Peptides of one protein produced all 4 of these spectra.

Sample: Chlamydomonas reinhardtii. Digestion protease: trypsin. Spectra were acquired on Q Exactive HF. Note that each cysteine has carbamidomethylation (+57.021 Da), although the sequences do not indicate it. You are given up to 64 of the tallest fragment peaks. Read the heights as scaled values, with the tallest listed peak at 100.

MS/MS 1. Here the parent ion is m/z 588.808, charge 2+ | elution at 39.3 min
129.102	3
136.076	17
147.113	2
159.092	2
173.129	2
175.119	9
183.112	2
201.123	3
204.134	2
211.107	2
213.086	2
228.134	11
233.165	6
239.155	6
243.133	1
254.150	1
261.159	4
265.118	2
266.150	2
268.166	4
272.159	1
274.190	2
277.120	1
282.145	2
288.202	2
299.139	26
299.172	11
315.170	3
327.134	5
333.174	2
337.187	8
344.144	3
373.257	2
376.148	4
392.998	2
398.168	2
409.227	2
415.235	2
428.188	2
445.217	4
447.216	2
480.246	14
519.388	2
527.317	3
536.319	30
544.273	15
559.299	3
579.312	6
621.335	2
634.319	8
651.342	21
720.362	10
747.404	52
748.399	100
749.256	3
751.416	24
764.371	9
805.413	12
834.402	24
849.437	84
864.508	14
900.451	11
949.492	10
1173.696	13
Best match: LNAMPAVFEGK
How sure: very strong, 99%
Not ruled out: none in contention
Peak identities: 147.113 = y1, 204.134 = y2, 333.174 = y3, 480.246 = y4, 579.312 = y5, 747.404 = y7, 949.492 = y9, 228.134 = b2, 299.172 = b3, 129.102 = y1-H2O, 315.170 = y3-H2O, 211.107 = b2-NH3, 282.145 = b3-NH3

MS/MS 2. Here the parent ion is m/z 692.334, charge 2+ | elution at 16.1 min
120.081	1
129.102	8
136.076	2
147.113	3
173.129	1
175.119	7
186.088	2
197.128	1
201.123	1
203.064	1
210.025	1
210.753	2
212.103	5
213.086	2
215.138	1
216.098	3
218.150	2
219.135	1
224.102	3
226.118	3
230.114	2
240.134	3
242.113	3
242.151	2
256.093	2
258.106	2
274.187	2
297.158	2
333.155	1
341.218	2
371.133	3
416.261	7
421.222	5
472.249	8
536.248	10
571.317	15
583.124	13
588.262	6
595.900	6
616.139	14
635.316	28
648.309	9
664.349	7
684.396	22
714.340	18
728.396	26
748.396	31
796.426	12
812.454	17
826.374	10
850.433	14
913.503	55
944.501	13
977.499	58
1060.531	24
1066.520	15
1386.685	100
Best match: GTTM(ox)TQIVDM(ox)VR
How sure: very strong, 99%
Not ruled out: none in contention
Peak identities: 175.119 = y1, 274.187 = y2, 421.222 = y3, 536.248 = y4, 635.316 = y5, 748.396 = y6, 977.499 = y8, 472.249 = y4-CH4SO, 571.317 = y5-CH4SO, 913.503 = y8-CH4SO, 242.113 = b3-H2O, 341.218 = internal QIV

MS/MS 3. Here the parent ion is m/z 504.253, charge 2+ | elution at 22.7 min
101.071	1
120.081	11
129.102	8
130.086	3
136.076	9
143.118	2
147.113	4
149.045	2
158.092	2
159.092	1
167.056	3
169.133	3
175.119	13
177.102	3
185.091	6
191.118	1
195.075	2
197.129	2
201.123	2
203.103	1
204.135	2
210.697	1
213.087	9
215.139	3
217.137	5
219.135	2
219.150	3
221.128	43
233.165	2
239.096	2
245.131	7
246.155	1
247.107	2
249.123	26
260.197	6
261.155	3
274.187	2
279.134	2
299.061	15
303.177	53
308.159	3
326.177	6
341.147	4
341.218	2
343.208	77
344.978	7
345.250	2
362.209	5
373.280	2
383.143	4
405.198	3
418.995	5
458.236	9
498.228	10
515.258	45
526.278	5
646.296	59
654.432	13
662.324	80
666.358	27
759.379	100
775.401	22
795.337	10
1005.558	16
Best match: TFIMPDQR
How sure: very strong, 98%
Not ruled out: none in contention
Peak identities: 175.119 = y1, 303.177 = y2, 515.258 = y4, 646.296 = y5, 759.379 = y6, 249.123 = b2, 362.209 = b3, 158.092 = y1-NH3, 498.228 = y4-NH3, 221.128 = a2, 185.091 = internal PD-CO, 213.087 = internal PD, 217.137 = internal IM-CO, 245.131 = internal IM, 341.147 = internal PDQ, 101.071 = immonium Q, 120.081 = immonium F

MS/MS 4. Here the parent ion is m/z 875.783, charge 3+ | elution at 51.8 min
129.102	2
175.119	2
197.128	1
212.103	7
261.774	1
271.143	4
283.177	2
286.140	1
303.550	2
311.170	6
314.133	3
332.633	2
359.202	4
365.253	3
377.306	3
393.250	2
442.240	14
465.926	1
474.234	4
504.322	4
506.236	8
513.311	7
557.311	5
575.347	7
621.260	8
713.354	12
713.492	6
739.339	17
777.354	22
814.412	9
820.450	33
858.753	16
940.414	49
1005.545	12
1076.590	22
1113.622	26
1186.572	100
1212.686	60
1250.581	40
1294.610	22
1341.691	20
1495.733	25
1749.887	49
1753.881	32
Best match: KVYLASASPPVVYPNVYGVDM(ox)PSR
How sure: very strong, 99%
Not ruled out: none in contention
Peak identities: 175.119 = y1, 359.202 = y3, 506.236 = y4, 621.260 = y5, 777.354 = y7, 940.414 = y8, 1250.581 = y11, 504.322 = b4, 575.347 = b5, 820.450 = b8, 1113.622 = b11, 557.311 = b11^2, 1212.686 = b12, 442.240 = y4-CH4SO, 713.354 = y7-CH4SO, 1186.572 = y11-CH4SO, 311.170 = internal PNV, 393.250 = internal PPVV, 474.234 = internal VYPN

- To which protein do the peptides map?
  amidophosphoribosyltransferase (CHLRE_05g234638v5, A0A2K3DSL4).

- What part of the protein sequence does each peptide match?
  TFIMPDQR (423-430), LNAMPAVFEGK (440-450), GTTMTQIVDMVR (462-473), KVYLASASPPVVYPNVYGVDMPSR (479-502).

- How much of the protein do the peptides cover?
  9% of the protein: 55 of 598 residues.